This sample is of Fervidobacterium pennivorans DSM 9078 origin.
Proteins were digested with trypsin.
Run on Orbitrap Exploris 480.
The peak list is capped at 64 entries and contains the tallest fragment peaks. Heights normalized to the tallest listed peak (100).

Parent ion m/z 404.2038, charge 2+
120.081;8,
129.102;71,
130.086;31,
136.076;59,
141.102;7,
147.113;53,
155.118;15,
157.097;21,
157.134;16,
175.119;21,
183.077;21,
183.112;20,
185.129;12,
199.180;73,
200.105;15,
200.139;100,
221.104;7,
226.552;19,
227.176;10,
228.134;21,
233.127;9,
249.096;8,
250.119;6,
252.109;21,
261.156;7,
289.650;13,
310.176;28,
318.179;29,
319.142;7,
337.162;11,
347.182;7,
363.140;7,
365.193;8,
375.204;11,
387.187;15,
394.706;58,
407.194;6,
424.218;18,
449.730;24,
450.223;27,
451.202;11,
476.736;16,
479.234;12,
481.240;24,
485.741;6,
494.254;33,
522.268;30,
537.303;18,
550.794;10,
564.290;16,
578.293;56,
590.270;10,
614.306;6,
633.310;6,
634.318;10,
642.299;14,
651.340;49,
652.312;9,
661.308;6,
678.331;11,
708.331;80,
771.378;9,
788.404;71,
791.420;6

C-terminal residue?
Arginine, i.e. R.

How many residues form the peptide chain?
It contains 7 residues.

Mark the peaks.
175.119 → y1 +R
522.268 → y4 +FAE
708.331 → y6 +GE
157.097 → b2 +VG
129.102 → a2
120.081 → immonium F

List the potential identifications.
{"VGEFAER": "95%"}

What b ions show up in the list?
b2.